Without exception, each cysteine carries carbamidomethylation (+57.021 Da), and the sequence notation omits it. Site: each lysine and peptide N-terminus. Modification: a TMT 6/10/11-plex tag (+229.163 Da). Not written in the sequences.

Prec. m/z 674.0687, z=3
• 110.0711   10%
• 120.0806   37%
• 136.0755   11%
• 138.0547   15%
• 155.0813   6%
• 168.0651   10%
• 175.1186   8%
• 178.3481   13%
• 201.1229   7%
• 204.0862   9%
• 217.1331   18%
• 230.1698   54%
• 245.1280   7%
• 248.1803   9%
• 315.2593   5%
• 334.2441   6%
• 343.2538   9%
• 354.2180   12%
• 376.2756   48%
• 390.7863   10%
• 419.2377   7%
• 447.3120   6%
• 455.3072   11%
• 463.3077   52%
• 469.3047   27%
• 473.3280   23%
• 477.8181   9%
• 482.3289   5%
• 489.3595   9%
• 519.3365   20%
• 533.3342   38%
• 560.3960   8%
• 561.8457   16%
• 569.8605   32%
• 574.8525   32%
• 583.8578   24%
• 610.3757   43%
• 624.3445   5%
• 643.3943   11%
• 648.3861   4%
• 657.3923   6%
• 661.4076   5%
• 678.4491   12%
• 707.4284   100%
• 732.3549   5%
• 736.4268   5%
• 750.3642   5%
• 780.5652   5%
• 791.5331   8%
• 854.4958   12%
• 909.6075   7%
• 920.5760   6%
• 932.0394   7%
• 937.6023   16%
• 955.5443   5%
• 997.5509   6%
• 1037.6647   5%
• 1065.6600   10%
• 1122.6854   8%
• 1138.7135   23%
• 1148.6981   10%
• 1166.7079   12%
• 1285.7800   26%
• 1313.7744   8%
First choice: IRPVIEQTFPFSK
Posterior probability: 99%
Precursor mass error: -4.0 ppm
Backbone bonds with an ion: 8 of 12
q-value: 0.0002
Organism: Homo sapiens
Residues whose order the peaks leave open: R2-E6
Peak assignments:
* 376.2756 = y1
* 463.3077 = y2
* 610.3757 = y3
* 707.4284 = y4
* 354.2180 = y4^2+
* 854.4958 = y5
* 955.5443 = y6
* 343.2538 = b1
* 937.6023 = b6
* 469.3047 = b6^2+
* 1065.6600 = b7
* 533.3342 = b7^2+
* 1166.7079 = b8
* 583.8578 = b8^2+
* 1313.7744 = b9
* 657.3923 = b9^2+
* 419.2377 = y5-17^2+
* 482.3289 = b2-17
* 678.4491 = b4-17
* 791.5331 = b5-17
* 920.5760 = b6-17
* 1148.6981 = b8-18
* 574.8525 = b8-18^2+
* 648.3861 = b9-18^2+
* 315.2593 = a1
* 909.6075 = a6
* 1037.6647 = a7
* 1138.7135 = a8
* 1285.7800 = a9
* 217.1331 = internal-FP-28
* 245.1280 = internal-FP
* 120.0806 = imm. F
* 230.1698 = tag ion

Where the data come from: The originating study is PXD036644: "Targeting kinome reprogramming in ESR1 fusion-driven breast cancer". Species listed for the study: Homo sapiens and Mus musculus. Sample conditions: material: patient-derived xenograft tumor; clinical group: ER-positive breast cancer; fraction: 05. The peptides come from proteins digested with trypsin. Fragmentation was carried out by HCD, with LTQ Orbitrap as the instrument.